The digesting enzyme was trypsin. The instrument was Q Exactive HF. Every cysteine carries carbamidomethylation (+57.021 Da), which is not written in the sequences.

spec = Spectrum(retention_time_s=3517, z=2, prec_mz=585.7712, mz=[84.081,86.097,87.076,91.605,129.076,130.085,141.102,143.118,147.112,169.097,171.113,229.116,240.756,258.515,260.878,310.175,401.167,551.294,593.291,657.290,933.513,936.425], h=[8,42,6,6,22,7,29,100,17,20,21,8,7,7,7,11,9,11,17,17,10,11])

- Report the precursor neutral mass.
  1169.528 Da, found by subtracting 1.00728 from the m/z and multiplying the difference by 2.

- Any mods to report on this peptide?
  Yes; oxidation on M8.

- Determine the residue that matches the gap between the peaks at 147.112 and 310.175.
  The peaks are 163.063 apart, matching tyrosine (Y) with residue mass 163.063.

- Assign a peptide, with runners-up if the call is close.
  GIDDIAEM(+15.99)YK
How sure: 99%

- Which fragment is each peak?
  147.112 is y(1) | 310.175 is y(2) | 657.290 is y(5) | 171.113 is b(2) | 401.167 is b(4) | 130.085 is y(1)-NH3 | 593.291 is y(5)-CH4SO | 936.425 is y(8)-CH4SO | 143.118 is a(2) | 229.116 is int ID | 84.081 is imm K-NH3 | 86.097 is imm L/I

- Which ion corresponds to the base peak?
  Assignment for m/z 143.118: a(2), i.e. the first 2 residues (GI), charge 1+, minus CO.

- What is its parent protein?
  Catabolite control protein A (ccpA, A0A0H2ZQ65, Streptococcus pneumoniae), residues 85 to 94.

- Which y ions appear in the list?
  y1, y2 and y5.